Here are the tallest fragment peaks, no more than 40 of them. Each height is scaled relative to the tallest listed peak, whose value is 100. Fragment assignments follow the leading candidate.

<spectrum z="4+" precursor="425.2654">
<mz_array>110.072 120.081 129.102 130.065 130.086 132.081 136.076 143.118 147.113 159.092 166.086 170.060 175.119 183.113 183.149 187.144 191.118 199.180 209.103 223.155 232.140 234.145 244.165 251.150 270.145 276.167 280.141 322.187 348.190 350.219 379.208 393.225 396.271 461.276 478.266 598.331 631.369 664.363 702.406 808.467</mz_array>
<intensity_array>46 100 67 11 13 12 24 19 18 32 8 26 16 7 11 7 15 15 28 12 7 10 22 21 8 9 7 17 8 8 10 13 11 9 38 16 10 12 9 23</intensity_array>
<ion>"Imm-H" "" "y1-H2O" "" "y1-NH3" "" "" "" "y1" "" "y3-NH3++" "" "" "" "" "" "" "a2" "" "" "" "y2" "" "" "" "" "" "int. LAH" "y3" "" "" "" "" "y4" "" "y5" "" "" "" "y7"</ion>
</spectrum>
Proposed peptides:
1) ILAHLTLKPIHLNSK (0.90)
Monoisotopic mass: 1697.0352 Da; Error: -1.6 ppm; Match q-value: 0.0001; Source protein: Thioesterase (NCU01215, Q1K831); Protein's organism: Neurospora crassa

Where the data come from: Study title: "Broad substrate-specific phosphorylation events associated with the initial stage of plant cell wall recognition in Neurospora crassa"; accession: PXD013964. The sample analysed here came from Neurospora crassa. The sample: strain: FGSC 2489; genotype: wild type; medium: Vogel's salts, pre-grown on 2% sucrose; treatment: glucomannodextrins; dose: 2 mM; time: 2 minute. Digestion was done with trypsin. Instrument for these spectra: Q Exactive.